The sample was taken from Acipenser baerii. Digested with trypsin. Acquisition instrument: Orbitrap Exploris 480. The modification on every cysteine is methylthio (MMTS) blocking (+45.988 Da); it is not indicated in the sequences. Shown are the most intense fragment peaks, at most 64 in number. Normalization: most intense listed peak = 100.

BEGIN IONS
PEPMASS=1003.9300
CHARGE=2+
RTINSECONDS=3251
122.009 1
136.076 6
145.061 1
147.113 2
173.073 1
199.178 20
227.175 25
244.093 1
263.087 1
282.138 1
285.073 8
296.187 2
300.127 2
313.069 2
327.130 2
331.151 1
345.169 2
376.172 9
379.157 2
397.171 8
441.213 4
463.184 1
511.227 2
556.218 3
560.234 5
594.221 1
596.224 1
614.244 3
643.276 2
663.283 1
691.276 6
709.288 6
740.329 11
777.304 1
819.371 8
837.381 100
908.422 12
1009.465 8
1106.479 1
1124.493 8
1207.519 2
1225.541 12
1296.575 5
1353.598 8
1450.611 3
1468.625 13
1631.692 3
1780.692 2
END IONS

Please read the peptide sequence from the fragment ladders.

Given a precursor m/z of 1003.9300 and a charge of 2+, the neutral mass equals 2005.845 Da.

With water plus a proton (19.018) as the starting point, the y ladder from the C-terminus reads:
y1 147.113: +128.095 = K
y3 441.213: +294.100 = a gap (could be F + M(+15.99), or M + Y, in either order)
y5 643.276: +202.063 = a gap (could be A + M, or D + S, in either order)
y6 740.329: +97.053 = P
y7 837.381: +97.052 = P
y8 908.422: +71.041 = A
y9 1009.465: +101.043 = T
y10 1124.493: +115.028 = D
y11 1225.541: +101.048 = T
y12 1296.575: +71.034 = A
y13 1353.598: +57.023 = G
y14 1468.625: +115.027 = possibly D
y15 1631.692: +163.067 = Y
y16 1780.692: +149.000 = C(+45.99)
From: last y ion; to: whole peptide (MH+); difference: 226.16 = possibly L/I + L/I

Take a proton (1.007) as the start and read the b series from the N-terminus:
b2 227.175: +226.168 = possibly L/I + L/I
b3 376.172: +148.997 = C(+45.99)

From these steps alone: [gap 226.168]CY[gap 115.027]GATDTAPP[gap 202.063][gap 294.100]K.

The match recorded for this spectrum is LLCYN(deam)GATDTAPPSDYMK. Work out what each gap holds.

226.168 Da is LL, whose residues add up to 226.168.
115.027 Da is N(deam), whose residues add up to 115.027.
202.063 Da is SD, whose residues add up to 202.059.
294.100 Da is YM, whose residues add up to 294.104.
The whole peptide comes to 2005.847 Da, against 2005.845 measured.

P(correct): 99%
What each peak is: Y immonium = 136.076, y1 = 147.113, a2 = 199.178, b2 = 227.175, int(N(deam)GA) = 244.093, int(LC) = 263.087, int(CY-CO) = 285.073, int(CY) = 313.069, b3 = 376.172, int(PPSD) = 397.171, y3 = 441.213, int(PSDY) = 463.184, int(PPSDY) = 560.234, int(PSDYM) = 594.221, y5 = 643.276, int(PPSDYM) = 691.276, y6 = 740.329, y7-H2O = 819.371, y7 = 837.381, y8 = 908.422, y9 = 1009.465, y10-H2O = 1106.479, y10 = 1124.493, y11-H2O = 1207.519, y11 = 1225.541, y12 = 1296.575, y13 = 1353.598, y14-H2O = 1450.611, y14 = 1468.625, y15 = 1631.692, y16 = 1780.692